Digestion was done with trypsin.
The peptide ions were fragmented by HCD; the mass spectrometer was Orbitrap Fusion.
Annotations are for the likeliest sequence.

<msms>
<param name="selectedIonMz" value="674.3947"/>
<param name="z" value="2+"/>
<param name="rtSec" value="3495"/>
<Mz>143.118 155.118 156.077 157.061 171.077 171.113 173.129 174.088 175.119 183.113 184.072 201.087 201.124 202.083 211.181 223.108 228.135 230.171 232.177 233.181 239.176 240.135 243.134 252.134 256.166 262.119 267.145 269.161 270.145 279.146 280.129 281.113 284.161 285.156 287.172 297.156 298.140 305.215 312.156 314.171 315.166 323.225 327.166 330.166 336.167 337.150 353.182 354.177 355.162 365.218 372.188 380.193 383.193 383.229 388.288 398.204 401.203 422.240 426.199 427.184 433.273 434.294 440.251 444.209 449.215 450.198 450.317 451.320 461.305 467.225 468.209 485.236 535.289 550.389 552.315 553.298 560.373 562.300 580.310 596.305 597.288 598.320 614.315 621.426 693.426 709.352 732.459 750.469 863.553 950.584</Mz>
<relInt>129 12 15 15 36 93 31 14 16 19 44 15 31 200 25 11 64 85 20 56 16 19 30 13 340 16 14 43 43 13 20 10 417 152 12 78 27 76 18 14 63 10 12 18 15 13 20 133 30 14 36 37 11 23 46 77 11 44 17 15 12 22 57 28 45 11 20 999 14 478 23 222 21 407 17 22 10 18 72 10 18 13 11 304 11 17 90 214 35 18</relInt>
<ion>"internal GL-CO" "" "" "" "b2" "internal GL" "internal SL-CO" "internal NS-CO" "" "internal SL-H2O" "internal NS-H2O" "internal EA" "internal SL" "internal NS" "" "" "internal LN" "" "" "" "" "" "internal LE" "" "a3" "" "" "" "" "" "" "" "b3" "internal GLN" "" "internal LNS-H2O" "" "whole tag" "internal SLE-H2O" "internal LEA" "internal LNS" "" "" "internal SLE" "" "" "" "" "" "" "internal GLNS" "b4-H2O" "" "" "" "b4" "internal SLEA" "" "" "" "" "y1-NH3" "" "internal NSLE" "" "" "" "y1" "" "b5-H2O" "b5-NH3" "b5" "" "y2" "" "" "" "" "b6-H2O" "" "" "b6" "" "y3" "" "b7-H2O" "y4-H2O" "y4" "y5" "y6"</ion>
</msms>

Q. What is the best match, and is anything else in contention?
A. [+42.0106]-AGLNSLEAVK[+304.2071]
Reliability: 99%
Other contenders: none

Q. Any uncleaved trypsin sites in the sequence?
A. No site was missed.